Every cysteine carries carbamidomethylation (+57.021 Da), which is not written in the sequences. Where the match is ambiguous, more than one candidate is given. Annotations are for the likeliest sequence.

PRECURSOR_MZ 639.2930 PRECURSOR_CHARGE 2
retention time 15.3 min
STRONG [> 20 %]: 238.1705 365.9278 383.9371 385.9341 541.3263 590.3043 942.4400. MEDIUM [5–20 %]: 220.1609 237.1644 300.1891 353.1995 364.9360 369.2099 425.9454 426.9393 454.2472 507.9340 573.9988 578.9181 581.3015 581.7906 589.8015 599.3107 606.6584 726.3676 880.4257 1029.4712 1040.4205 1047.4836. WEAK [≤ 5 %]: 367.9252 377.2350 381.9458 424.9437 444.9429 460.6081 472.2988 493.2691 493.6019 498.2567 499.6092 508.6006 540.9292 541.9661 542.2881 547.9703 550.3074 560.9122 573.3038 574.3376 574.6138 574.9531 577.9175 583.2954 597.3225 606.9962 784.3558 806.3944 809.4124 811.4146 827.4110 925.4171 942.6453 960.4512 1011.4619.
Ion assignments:
238.1705: y2
353.1995: y3
454.2472: y4
583.2954: y5
300.1891: b2
1040.4205: b8
220.1609: y2-H2O
880.4257: y8-H3PO4
369.2099: b3-H3PO4
498.2567: b4-H3PO4
597.3225: b5-H3PO4
726.3676: b6-H3PO4
827.4110: b7-H3PO4
942.4400: b8-H3PO4
1029.4712: b9-H3PO4
590.3043: p-H3PO4++
Putative peptide: R[Label:13C(6)]HS[Phospho]EVETDSK[Label:2H(4)] (confidence 0.99)
PTMs: a heavy SILAC label on R1, phosphorylation on S3 and a SILAC label on K10
Molecular formula: C41[13C]6H75[2H]4N16O23P
Calculated monoisotopic mass: 1276.5694 Da
Error: +1.6 ppm
Bond coverage: 5 of 9

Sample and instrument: In terms of species, the sample is from Homo sapiens. Sample details: strain: Jurkat (CD22BBz CAR clone) co-incubated with NALM6; material: cells; time: 15 min co-incubation; extract: phosphopeptides (TiO2 and Fe-NTA enrichment); fraction: high pH fraction 11. Protein cleavage by trypsin. How were the spectra acquired? On Q Exactive HF-X, using HCD.